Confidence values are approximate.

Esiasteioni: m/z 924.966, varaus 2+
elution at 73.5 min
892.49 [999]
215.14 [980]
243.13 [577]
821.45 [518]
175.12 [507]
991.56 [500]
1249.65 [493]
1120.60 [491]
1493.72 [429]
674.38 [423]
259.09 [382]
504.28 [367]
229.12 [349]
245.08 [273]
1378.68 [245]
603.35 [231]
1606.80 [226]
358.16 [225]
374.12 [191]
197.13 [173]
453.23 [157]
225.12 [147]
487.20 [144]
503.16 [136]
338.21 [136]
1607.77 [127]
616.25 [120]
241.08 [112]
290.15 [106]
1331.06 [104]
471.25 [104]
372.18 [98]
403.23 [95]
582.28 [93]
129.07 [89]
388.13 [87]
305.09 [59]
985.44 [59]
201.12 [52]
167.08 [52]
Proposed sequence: EILDEEEVAFAVTLDR
Assignment confidence: 99%
Modifications: none
Molecular formula: C81H129N19O30
Monoisotopic mass: 1847.9153 Da
Bond coverage: 14 of 15
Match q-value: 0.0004
Measured neutral mass: 1847.917 Da
Residues whose order the peaks leave open: E1-I2
Identified fragments:
y1+: 175.12
internal VT: 201.12
a2+: 215.14
b2-H2O+: 225.12
internal LD: 229.12
internal EE-H2O: 241.08
b2+: 243.13
internal DE: 245.08
internal EE: 259.09
y2+: 290.15
b3-H2O+: 338.21
internal LDE: 358.16
internal DEE: 374.12
y3+: 403.23
b4-H2O+: 453.23
b4+: 471.25
internal LDEE: 487.20
internal DEEE: 503.16
y4+: 504.28
b5-H2O+: 582.28
y5+: 603.35
y6+: 674.38
y7+: 821.45
y8+: 892.49
y9+: 991.56
y10+: 1120.60
y11+: 1249.65
y13+: 1493.72
y14+: 1606.80

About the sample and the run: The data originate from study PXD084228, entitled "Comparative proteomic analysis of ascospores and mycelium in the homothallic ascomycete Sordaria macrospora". The biological source of the sample is Sordaria macrospora. Sample conditions: genotype: wild type; medium: SWG medium. The proteins were cleaved with trypsin. Spectra were acquired by HCD fragmentation; the instrument was Q Exactive HF.